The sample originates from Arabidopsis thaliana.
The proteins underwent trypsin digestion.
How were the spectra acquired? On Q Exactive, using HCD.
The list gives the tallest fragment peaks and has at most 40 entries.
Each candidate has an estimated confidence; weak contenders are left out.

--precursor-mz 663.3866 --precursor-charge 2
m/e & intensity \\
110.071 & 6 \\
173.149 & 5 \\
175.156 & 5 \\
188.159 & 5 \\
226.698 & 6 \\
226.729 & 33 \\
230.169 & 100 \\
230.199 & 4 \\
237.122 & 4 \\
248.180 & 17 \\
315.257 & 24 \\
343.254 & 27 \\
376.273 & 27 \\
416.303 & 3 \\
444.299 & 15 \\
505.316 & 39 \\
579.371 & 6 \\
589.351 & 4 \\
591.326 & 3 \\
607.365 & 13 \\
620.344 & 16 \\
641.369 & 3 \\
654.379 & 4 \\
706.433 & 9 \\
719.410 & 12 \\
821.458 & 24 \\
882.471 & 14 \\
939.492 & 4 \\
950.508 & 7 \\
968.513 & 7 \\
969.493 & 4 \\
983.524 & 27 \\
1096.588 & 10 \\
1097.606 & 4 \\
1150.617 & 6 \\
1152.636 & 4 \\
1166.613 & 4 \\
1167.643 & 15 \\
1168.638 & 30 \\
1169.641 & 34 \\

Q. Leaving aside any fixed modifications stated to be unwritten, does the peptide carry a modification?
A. Yes. To report: a TMT 6/10/11-plex tag on the N-terminus and a TMT 6/10/11-plex tag on K7.

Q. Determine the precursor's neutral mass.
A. 1324.759 Da, which is the difference m/z − 1.00728 multiplied by 2.

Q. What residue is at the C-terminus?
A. Lysine [K].

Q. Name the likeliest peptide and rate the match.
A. (tmt)-ITYVDEK(tmt)
Match probability: 99%

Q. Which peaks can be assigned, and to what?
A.
mz,ion
230.169,whole tag
505.316,y2
983.524,y6
343.254,b1
376.273,y1
821.458,b5
315.257,a1
620.344,y3
444.299,b2
882.471,y5
607.365,b3
719.410,y4
706.433,b4
950.508,b6
579.371,a3
654.379,p-18^2
589.351,b3-18
416.303,a2

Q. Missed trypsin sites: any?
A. None present.

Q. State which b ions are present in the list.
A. b1, b2, b3, b4, b5 and b6.

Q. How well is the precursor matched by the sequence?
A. Theoretical m/z 663.3895; mass error -4.3 ppm.